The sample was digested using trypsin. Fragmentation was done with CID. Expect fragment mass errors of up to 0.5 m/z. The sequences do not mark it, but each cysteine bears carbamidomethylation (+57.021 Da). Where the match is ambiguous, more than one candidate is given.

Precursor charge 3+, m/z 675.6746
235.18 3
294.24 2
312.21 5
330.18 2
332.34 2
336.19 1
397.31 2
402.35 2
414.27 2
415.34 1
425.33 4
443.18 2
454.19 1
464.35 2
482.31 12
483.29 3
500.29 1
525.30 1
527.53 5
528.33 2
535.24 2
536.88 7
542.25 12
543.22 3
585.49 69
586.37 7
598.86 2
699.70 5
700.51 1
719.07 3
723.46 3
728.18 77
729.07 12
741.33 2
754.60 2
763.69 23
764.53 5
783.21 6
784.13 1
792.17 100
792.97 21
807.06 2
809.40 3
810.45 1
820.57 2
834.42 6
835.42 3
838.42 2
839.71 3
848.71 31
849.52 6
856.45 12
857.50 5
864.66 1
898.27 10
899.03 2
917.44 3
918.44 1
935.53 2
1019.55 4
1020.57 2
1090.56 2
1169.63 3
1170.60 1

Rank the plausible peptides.
* ETVLGAGLDPHTPGYDVQR (0.99)

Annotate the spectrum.
312.21 [b3-H2O], 425.33 [b4-H2O], 443.18 [b4], 482.31 [b5-H2O], 483.29 [b5-H2O isotope], 585.49 [y10(2+)], 723.46 [b8-H2O], 728.18 [y13(2+)], 763.69 [y14(2+)], 792.17 [y15(2+)], 834.42 [y7], 835.42 [y7 isotope], 848.71 [y16(2+)], 856.45 [b9], 857.50 [b9 isotope], 898.27 [y17(2+)], 1090.56 [b11], 1169.63 [y10], 1170.60 [y10 isotope]

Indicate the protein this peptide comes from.
Acetyl-CoA acetyltransferase (B9G79_08785, A0A1Z3N869, Bdellovibrio bacteriovorus), residues 74 to 92.

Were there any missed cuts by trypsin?
No.

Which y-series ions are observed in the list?
y7, y10, y13, y14, y15, y16 and y17.